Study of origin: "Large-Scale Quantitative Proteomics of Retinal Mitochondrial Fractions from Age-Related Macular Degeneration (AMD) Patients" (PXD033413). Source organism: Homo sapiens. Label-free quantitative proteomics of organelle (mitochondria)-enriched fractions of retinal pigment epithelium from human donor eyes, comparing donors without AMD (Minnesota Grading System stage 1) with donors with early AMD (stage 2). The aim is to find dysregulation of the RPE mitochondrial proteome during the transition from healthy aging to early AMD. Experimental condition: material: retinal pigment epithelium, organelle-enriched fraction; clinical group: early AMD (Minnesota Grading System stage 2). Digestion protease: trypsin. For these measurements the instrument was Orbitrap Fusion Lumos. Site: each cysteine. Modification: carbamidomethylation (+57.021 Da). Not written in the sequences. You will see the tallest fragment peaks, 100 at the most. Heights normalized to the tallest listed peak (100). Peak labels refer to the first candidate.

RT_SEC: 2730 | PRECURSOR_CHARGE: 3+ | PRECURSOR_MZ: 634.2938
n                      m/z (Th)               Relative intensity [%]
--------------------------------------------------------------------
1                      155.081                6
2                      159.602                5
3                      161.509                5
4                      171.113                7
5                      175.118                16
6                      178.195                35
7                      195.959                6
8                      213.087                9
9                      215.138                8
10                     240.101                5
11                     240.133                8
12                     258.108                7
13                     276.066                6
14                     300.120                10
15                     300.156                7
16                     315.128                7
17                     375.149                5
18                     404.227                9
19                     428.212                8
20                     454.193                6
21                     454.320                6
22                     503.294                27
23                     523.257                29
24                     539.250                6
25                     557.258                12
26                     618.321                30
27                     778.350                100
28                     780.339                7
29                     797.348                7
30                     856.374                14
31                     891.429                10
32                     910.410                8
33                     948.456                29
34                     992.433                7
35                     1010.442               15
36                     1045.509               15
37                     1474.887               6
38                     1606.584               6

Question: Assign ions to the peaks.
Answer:
- y1, 175.118
- y3, 404.227
- y4, 503.294
- y5, 618.321
- y6, 778.350
- y7, 891.429
- y8, 948.456
- y9, 1045.509
- y9++, 523.257
- b2, 171.113
- b3, 300.156
- b4, 428.212
- b5, 557.258
- b8, 856.374
- b10, 1010.442
- b5-H2O, 539.250
- b10-H2O, 992.433
- int. PG, 155.081
- int. PD, 213.087
- int. EQ, 258.108
- int. CD, 276.066
- int. PDS, 300.120
- int. GEQ, 315.128
- int. PDSPG, 454.193

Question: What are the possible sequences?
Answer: IGEQEPDSPGICDVQTR
Posterior probability: 99%
Other contenders: none close